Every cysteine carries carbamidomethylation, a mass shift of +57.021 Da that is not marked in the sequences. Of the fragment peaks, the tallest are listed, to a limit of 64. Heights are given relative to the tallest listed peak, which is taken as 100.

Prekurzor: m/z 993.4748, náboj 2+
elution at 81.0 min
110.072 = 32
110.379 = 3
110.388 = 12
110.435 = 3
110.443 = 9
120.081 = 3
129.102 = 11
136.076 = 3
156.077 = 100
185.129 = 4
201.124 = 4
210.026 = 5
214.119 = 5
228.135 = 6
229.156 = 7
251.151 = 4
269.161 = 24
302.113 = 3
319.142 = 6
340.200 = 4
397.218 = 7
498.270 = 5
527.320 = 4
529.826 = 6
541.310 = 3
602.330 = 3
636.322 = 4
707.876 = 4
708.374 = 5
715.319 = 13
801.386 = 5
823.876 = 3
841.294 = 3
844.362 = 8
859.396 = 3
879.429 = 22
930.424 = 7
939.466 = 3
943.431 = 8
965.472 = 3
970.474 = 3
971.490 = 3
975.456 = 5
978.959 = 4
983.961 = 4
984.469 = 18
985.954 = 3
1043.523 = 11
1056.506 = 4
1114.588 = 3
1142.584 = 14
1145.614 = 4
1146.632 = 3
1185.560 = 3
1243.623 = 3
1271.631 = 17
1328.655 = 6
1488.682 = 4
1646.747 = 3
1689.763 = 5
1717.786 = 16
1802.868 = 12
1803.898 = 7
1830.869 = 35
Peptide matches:
1. VEGVRMEEIVEGCTGALH (99%)
Bonds covered: 13 of 17
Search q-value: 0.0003
Organism: Homo sapiens
Order not shown by the fragments: V1-E2, G3-R5, M6-E7
Assignments: 110.072 Imm-H | 156.077 y1 | 185.129 internal AL | 201.124 a2 | 251.151 y2-H2O | 269.161 y2 | 340.200 y3 | 397.218 y4 | 498.270 y5 | 541.310 b5 | 636.322 b11^2+ | 715.319 y7 | 801.386 b7 | 823.876 b15^2+ | 844.362 y8 | 859.396 b16^2+ | 879.429 y16^2+ | 930.424 b8 | 943.431 y9 | 984.469 prec-H2O^2+ | 1043.523 b9 | 1056.506 y10 | 1114.588 a10 | 1142.584 b10 | 1185.560 y11 | 1271.631 b11 | 1328.655 b12 | 1488.682 b13 | 1646.747 b15 | 1717.786 b16 | 1802.868 a17 | 1830.869 b17

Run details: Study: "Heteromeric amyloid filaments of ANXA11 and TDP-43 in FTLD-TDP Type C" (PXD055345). Species sampled: Homo sapiens. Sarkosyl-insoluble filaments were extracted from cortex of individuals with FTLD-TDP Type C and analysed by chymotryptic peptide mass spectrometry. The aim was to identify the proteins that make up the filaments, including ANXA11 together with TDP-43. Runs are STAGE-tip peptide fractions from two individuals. Sample conditions: material: prefrontal cortex, sarkosyl-insoluble filament extract; clinical group: FTLD-TDP type C; extract: sarkosyl-insoluble, chymotrypsin digest; fraction: 3. Proteolysis: chymotrypsin. How were the spectra acquired? On Q Exactive Plus, using HCD.